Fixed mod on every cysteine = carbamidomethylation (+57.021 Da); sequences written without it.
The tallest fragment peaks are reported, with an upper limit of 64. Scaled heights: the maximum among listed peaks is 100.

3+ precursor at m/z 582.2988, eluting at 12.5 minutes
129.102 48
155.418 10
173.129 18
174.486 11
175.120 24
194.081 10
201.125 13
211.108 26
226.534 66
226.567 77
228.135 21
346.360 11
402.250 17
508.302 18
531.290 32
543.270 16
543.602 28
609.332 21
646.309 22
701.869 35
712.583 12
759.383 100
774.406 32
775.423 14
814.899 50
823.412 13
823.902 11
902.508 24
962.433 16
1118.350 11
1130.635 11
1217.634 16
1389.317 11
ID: VQDGQSDIKKDEGVAR - confident, 99%
Mods: none | Molecular formula: C71H121N23O28 | Backbone bonds with an ion: 12 of 15 | Observed mass: 1743.875 Da | Residues whose order the peaks leave open: G4-Q5, G13-A15
Annotated peaks:
m/z 175.120: y1+
m/z 402.250: y4+
m/z 531.290: y5+
m/z 646.309: y6+
m/z 774.406: y7+
m/z 902.508: y8+
m/z 508.302: y9++
m/z 1130.635: y10+
m/z 1217.634: y11+
m/z 609.332: y11++
m/z 701.869: y13++
m/z 759.383: y14++
m/z 823.412: y15++
m/z 228.135: b2+
m/z 814.899: y15-NH3++
m/z 211.108: b2-NH3+

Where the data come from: This one is from Fomitopsis pinicola. Peptides were generated by digestion with trypsin. Instrument for these spectra: Orbitrap Exploris 480.